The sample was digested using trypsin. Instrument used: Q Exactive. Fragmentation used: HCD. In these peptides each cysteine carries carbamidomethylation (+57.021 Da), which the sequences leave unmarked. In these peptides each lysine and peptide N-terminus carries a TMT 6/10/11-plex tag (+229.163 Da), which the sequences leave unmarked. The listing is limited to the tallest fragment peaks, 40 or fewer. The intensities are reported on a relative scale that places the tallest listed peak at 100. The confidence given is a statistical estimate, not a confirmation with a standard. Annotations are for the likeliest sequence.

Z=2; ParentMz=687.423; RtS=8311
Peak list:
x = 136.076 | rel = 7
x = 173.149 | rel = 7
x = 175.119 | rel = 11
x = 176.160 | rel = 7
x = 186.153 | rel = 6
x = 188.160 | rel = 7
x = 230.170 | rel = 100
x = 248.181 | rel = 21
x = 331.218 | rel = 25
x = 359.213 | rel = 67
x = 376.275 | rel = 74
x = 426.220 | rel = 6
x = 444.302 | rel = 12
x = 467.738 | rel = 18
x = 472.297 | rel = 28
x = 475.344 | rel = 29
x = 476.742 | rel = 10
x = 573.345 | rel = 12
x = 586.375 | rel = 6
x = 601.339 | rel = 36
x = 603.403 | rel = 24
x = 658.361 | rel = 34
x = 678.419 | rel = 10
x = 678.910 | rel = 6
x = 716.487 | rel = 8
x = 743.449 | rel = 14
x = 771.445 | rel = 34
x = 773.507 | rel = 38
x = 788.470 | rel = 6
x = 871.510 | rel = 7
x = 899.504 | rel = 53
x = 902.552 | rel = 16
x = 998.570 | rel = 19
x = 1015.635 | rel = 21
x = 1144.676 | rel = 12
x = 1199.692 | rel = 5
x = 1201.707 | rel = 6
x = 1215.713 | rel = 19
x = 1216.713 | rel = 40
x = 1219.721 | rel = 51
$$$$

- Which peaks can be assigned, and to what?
  y1 376.275; y2 475.344; y3 603.403; y4 716.487; y5 773.507; y6 902.552; y7 1015.635; b1 359.213; b2 472.297; b3 601.339; b4 658.361; b5 771.445; b6 899.504; b7 998.570; y3-NH3 586.375; a1 331.218; a2 444.302; a3 573.345; a5 743.449; a6 871.510; precursor-H2O^2+ 678.419; precursor-NH3^2+ 678.910; intact tag 230.170

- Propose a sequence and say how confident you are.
  - ELEGLQVK (0.99)

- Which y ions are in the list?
  y1, y2, y3, y4, y5, y6 and y7.